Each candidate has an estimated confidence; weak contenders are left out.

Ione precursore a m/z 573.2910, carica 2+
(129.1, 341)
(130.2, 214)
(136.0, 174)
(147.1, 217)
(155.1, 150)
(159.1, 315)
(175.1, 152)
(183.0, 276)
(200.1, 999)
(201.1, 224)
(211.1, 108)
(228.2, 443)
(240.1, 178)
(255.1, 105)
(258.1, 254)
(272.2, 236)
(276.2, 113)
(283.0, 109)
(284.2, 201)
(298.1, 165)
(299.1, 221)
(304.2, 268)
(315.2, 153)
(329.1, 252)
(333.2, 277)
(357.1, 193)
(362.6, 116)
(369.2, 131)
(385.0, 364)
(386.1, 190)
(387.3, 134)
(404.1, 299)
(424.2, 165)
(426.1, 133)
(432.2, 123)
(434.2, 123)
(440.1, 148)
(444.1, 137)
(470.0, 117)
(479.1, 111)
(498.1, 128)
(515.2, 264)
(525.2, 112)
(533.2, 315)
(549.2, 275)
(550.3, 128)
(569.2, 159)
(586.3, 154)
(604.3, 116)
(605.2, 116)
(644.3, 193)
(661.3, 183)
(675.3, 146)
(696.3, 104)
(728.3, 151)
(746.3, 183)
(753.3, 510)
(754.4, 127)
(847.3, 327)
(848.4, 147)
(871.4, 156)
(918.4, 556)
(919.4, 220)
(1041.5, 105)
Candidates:
  NLAWQEAWK	0.99
Mods: none; Formula: C54H76N14O14; Explained intensity: 43%; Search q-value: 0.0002; Protein: Lipolytic enzyme, G-D-S-L (Tery_1682, Q114X1); Position in protein: 273-281; Taxon: Trichodesmium erythraeum
Fragment assignments: 200.1: a2+; 918.4: y7+; 228.2: b2+; 129.1: y1-H2O+; 847.3: y6+; 159.1: W immonium; 533.2: y4+; 404.1: y3+; 333.2: y2+; 515.2: y4-H2O+; 299.1: b3+; 919.4: y7+ 13C; 147.1: y1+; 644.3: y5-NH3+; 661.3: y5+; 424.2: y6++; 315.2: y2-H2O+; 848.4: y6+ 13C; 211.1: b2-NH3+

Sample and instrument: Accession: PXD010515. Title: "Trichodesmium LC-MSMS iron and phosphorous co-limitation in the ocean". The sample is from Trichodesmium erythraeum IMS101. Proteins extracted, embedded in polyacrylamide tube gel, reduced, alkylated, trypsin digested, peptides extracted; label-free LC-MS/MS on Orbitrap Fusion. Sample conditions: strain: IMS101. Digested with trypsin. Instrument used: Orbitrap Fusion. Expect fragment mass errors of up to 0.5 m/z.